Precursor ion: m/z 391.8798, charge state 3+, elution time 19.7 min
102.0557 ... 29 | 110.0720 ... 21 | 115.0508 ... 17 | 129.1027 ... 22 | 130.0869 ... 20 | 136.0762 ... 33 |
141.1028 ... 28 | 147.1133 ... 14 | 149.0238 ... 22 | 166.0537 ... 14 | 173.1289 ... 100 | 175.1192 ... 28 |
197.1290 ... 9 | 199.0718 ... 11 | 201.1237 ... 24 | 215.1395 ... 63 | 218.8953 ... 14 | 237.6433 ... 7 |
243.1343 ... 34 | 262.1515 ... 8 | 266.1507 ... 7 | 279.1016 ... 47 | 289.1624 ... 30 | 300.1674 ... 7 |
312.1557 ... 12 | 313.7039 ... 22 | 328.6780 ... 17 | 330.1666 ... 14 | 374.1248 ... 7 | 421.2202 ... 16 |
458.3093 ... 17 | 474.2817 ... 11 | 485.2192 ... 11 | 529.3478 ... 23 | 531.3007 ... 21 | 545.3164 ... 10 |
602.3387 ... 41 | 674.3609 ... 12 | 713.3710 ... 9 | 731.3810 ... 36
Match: LESLEAK(gg)NR
Confidence in the match: 99%
PTMs: a diglycine remnant of ubiquitin on K7; Chemical formula: C48H84N16O18; Explained intensity: 36%; Bonds covered: 7 of 8; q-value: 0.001; Protein: Kinetochore protein NDC80 homolog (NDC80, O14777); Species: Homo sapiens; Observed mass: 1172.618 Da; Residues whose order the peaks leave open: L1-E2
What each peak is:
a2	215.14
y4	602.34
y5	731.38
b2	243.13
y2	289.16
E immonium	102.06
y1	175.12
y3	531.30
b3	330.17
b3-H2O	312.16
y5-H2O	713.37
y3²⁺	266.15

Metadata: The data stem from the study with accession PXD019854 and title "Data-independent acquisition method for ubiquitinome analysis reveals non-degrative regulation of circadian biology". The sample was sourced from Homo sapiens. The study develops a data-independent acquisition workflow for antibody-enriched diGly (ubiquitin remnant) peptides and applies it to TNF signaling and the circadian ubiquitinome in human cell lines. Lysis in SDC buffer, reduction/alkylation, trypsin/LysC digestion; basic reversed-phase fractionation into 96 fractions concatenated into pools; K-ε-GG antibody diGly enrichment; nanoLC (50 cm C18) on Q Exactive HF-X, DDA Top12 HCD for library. Sample conditions: strain: U2OS; material: cells; treatment: MG132 (proteasome inhibitor); dose: 10 µM; time: 4 h; medium: DMEM with 10% fetal bovine serum; extract: diGly (K-ε-GG) antibody enrichment; fraction: pool P1. Peptides were produced with trypsin as the protease. Peptides were fragmented with HCD.